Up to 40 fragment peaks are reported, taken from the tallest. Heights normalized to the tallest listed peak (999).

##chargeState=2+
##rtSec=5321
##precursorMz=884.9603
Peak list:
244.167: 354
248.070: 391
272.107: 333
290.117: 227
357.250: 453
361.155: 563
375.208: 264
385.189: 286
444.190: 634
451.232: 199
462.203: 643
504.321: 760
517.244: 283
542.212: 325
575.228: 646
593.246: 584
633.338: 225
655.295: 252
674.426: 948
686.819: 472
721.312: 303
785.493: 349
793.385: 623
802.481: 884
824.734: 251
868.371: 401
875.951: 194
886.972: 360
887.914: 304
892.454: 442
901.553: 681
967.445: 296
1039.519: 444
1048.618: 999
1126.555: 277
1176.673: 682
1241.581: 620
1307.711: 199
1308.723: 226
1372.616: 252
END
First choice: SC(cam)LTMQFVQGIFLPK
Match confidence: 99%
PTMs: carbamidomethylation on C2
Elemental formula: C81H129N19O21S2
Monoisotopic mass: 1767.9052 Da
Share of listed intensity explained: 61%
Bonds covered: 11 of 14
Neutral mass: 1767.906 Da
Stretches of unproven order: S1-C2, G10-I11, P14-K15
Annotated peaks: 1048.618 is y9; 674.426 is y6; 802.481 is y7; 504.321 is y4; 1176.673 is y10; 901.553 is y8; 575.228 is b5-H2O; 462.203 is b4; 444.190 is b4-H2O; 593.246 is b5; 361.155 is b3; 357.250 is y3; 868.371 is b7; 248.070 is b2; 244.167 is y2; 721.312 is b6; 967.445 is b8; 1308.723 is y11 isotope; 1307.711 is y11; 875.951 is p-H2O²⁺

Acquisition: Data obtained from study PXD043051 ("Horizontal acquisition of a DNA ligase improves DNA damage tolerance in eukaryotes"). The analysed material came from Adineta vaga. The sample: material: whole animal soluble protein extract. Digestion enzyme: trypsin. The experiment used timsTOF Pro as its mass spectrometer.